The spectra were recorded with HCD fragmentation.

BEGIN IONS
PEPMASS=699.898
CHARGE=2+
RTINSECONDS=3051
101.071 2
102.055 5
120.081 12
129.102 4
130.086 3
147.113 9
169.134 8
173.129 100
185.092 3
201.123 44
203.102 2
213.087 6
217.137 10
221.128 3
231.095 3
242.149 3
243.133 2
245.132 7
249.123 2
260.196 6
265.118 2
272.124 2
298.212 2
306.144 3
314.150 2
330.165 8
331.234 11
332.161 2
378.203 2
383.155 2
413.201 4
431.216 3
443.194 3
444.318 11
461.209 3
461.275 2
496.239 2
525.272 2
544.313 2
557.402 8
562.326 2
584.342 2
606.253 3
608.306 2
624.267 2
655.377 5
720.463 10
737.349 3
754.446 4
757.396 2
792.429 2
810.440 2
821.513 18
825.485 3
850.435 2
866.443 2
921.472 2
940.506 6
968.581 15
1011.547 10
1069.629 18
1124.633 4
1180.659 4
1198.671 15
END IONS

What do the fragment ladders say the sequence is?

For the precursor at m/z 699.898 in charge state 2+, the neutral mass is 1397.781 Da.

y series from the C-terminal end, starting value H2O + H+ (19.018):
y1 147.113: +128.095 = K
y2 260.196: +113.083 = L/I
y3 331.234: +71.038 = A
y4 444.318: +113.084 = L/I
y5 557.402: +113.084 = L/I
y6 720.463: +163.061 = Y
y7 821.513: +101.050 = T
y8 968.581: +147.068 = F
y9 1069.629: +101.048 = T
y10 1198.671: +129.042 = E
Subtract the last y ion from the whole peptide (MH+): 200.12 = a gap, perhaps L/I + S, or T + V

b-ion ladder, read starting at the N-terminus, from a single proton (1.007):
b2 201.123: +200.116 = a gap, perhaps L/I + S, or T + V
b3 330.165: +129.042 = E
b4 431.216: +101.051 = T

Combined: <gap 200.116>ETFTYLLALK. These steps give only the mass of each gap. Each L may be isoleucine.

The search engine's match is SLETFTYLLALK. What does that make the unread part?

200.116 Da is SL, whose residues add up to 200.116.
The peptide's calculated mass is 1397.781 Da.

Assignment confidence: near certain, 99%
Matched peaks:
173.129 → a2
201.123 → b2
821.513 → y7
1069.629 → y9
968.581 → y8
1198.671 → y10
120.081 → immonium F
444.318 → y4
331.234 → y3
720.463 → y6
147.113 → y1
330.165 → b3
557.402 → y5
213.087 → int ET-H2O
260.196 → y2
102.055 → immonium E
1180.659 → y10-H2O
413.201 → b4-H2O
129.102 → y1-H2O
431.216 → b4
221.128 → int TF-CO
231.095 → int ET
130.086 → y1-NH3
378.203 → int TYL
243.133 → int LE
461.275 → int YLLA
249.123 → int TF
203.102 → int ET-CO
265.118 → int TY
298.212 → int LLA
525.272 → int FTYL